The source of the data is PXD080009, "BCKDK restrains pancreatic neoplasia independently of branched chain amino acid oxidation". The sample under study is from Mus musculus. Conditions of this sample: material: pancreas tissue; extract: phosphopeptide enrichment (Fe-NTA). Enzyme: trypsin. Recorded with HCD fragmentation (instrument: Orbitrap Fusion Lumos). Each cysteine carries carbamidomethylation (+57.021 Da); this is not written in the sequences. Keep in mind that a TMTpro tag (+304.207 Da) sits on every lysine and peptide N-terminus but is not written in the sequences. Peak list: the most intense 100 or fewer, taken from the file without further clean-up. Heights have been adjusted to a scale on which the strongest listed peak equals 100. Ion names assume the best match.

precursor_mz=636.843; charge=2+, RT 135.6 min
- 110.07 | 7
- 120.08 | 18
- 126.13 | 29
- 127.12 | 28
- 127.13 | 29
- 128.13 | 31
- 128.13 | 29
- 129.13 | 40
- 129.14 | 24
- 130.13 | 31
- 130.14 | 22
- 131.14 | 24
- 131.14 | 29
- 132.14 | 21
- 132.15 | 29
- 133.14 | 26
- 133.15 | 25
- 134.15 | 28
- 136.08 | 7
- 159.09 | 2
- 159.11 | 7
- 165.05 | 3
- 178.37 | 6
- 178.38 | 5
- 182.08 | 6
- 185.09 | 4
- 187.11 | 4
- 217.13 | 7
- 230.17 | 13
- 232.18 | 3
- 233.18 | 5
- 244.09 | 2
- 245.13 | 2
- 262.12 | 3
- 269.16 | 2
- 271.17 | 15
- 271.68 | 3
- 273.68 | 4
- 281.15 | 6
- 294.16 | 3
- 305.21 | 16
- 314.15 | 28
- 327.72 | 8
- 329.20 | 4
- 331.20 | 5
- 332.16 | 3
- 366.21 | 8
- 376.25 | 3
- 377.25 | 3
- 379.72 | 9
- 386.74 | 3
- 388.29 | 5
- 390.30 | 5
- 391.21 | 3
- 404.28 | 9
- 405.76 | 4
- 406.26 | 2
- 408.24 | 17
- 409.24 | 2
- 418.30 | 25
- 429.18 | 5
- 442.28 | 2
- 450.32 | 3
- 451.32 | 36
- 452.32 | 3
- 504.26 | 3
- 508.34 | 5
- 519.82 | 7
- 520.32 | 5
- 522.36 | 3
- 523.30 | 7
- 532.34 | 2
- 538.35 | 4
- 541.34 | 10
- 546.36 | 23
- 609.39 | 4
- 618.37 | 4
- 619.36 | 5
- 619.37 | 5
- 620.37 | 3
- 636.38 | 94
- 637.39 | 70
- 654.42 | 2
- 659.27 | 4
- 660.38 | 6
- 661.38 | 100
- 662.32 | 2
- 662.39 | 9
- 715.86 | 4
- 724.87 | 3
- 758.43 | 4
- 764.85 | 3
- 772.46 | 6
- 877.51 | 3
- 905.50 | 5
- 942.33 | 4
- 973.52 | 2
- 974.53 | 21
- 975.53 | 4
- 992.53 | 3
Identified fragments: 182.08: y1 +Y, 281.15: y2 +V, 418.30: b1 +L, 546.36: b2 +Q, 661.38: b3 +D, 758.43: b4 +P, 905.50: b5 +F, 992.53: b6 +S, 974.53: b6-H2O, 390.30: a1, 877.51: a5, 314.15: internal PFS-H2O, 332.16: internal PFS, 120.08: F immonium, 136.08: Y immonium, 305.21: whole tag, 126.13: reporter, 127.12: reporter, 127.13: reporter, 128.13: reporter, 128.13: reporter, 129.13: reporter, 129.14: reporter, 130.13: reporter, 130.14: reporter, 131.14: reporter, 131.14: reporter, 132.14: reporter, 132.15: reporter, 133.14: reporter, 133.15: reporter, 134.15: reporter, 662.39: b3 iso1, 975.53: b6-H2O iso1
Best hit: LQDPFSVY
Probability: 99%
Formula: C54[13C]7H90N10[15N]2O17; From protein: Succinate dehydrogenase [ubiquinone] iron-sulfur subunit, mitochondrial (Sdhb, Q9CQA3); Neutral mass: 1271.671 Da; Residues whose order the peaks leave open: none